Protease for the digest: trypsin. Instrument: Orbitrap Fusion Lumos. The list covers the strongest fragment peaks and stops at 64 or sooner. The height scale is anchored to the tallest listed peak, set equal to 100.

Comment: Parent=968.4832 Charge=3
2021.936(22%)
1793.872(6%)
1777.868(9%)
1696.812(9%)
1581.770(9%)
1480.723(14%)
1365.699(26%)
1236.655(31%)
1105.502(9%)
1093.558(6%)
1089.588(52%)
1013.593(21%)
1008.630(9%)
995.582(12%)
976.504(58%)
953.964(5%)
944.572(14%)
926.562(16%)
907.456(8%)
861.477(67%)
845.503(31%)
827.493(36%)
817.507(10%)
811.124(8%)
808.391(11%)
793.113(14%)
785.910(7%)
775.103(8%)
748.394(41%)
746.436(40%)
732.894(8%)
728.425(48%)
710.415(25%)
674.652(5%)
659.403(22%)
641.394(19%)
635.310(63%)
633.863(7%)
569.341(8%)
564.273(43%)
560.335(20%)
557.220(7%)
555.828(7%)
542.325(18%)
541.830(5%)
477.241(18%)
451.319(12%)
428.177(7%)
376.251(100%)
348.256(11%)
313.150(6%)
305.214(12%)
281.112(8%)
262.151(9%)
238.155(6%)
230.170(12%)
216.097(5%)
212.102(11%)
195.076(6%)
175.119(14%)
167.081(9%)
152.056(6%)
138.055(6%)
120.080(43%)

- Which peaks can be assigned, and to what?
  F immonium	120.080
y1	175.119
internal PN	212.102
internal NT	216.097
y2	262.151
tag ion	305.214
internal PNT	313.150
a1	348.256
b1	376.251
internal PNTD	428.177
y4	477.241
b3-H2O	542.325
internal PNTDE	557.220
b3	560.335
y5	564.273
y6	635.310
b4-H2O	641.394
b4	659.403
b5-H2O	728.425
b5	746.436
y7	748.394
a6	817.507
b6-H2O	827.493
b6	845.503
y8	861.477
b7-H2O	926.562
b7	944.572
y9	976.504
b8-H3PO4	1013.593
y10	1089.588
b8-H2O	1093.558
y11	1236.655
y12	1365.699
y13	1480.723
y14	1581.770

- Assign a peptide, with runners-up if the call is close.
  1. [TMTpro]-APSVSVVS[Phospho]PNTDEFLDLLASSQSR (0.99)

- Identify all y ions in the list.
  y1, y2, y4, y5, y6, y7, y8, y9, y10, y11, y12, y13 and y14.